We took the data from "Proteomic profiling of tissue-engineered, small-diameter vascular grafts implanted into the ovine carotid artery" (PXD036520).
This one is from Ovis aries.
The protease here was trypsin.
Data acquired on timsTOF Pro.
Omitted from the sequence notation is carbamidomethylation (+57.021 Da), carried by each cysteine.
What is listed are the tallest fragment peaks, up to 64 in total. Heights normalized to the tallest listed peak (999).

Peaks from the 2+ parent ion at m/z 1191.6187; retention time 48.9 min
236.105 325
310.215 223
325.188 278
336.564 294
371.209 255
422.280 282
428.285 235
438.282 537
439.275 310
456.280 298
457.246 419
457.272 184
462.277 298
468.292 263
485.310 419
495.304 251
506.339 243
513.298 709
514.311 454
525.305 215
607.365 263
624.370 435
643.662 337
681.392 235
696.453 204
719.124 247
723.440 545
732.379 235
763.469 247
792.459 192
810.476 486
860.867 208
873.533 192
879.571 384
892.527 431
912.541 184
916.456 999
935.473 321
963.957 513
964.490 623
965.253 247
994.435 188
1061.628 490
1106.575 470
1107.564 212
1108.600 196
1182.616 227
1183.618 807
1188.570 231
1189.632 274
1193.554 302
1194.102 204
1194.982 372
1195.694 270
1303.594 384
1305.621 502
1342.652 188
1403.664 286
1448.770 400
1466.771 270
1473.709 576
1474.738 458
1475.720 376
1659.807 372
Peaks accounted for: 457.246: y3; 732.379: y5; 916.456: y7; 1188.570: y10; 1303.594: y11; 1473.709: y13; 1659.807: y15; 935.473: y17(2+); 1106.575: y21(2+); 456.280: b5; 513.298: b6; 723.440: b8; 810.476: b9; 1466.771: b16; 325.188: b4-H2O; 792.459: b9-H2O; 1061.628: b12-H2O; 1448.770: b16-H2O; 428.285: a5; 485.310: a6; 1182.616: precursor-H2O(2+)
Hits:
  AVATLGPISVAVDASNPSFQFYK (99%)
PTMs: none
Elemental formula: C110H168N26O33
Theoretical neutral mass: 2381.2267 Da
Precursor mass error: -1.6 ppm
Backbone bonds with an ion: 11 of 22
Precursor neutral mass: 2381.223 Da
Residues the ladder does not order: A1-V2, A3-L5, P7-I8, A11-V12, A14-N16, P17-S18, F19-Q20, F21-K23